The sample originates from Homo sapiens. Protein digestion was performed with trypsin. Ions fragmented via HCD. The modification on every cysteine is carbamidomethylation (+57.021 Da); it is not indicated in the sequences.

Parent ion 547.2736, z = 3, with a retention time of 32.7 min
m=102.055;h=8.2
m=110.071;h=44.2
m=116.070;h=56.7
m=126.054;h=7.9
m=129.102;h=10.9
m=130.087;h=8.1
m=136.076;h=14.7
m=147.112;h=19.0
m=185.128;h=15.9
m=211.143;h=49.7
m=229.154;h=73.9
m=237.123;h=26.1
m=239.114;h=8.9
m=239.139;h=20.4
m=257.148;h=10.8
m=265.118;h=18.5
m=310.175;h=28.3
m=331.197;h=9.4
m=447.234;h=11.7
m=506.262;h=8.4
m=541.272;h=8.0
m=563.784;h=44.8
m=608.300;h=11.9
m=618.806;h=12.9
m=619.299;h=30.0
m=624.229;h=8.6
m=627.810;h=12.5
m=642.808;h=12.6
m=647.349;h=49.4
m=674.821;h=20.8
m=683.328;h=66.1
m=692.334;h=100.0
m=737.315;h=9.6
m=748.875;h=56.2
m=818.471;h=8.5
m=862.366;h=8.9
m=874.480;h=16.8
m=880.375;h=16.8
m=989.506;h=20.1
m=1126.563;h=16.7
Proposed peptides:
1. [+42.0106]-TLEQHDNIVTHYK 0.99
Precursor error: -0.7 ppm | Matched intensity: 79% | Source protein: General vesicular transport factor p115 (USO1, O60763) | Position in protein: 644-656 | Taxon: Homo sapiens | Measured neutral mass: 1638.799 Da | Residues whose order the peaks leave open: V9-T10
Labelled peaks: [(147.112, "y1"), (310.175, "y2"), (447.234, "y3"), (647.349, "y5"), (874.480, "y7"), (989.506, "y8"), (1126.563, "y9"), (563.784, "y9²⁺"), (627.810, "y10²⁺"), (692.334, "y11²⁺"), (748.875, "y12²⁺"), (257.148, "b2"), (880.375, "b7"), (129.102, "y1-H2O"), (130.087, "y1-NH3"), (618.806, "y10-H2O²⁺"), (619.299, "y10-NH3²⁺"), (683.328, "y11-H2O²⁺"), (239.139, "b2-H2O"), (862.366, "b7-H2O"), (116.070, "a1"), (229.154, "a2"), (541.272, "prec-H2O³⁺"), (239.114, "internal-TH"), (102.055, "Imm-E"), (110.071, "Imm-H"), (136.076, "Imm-Y")]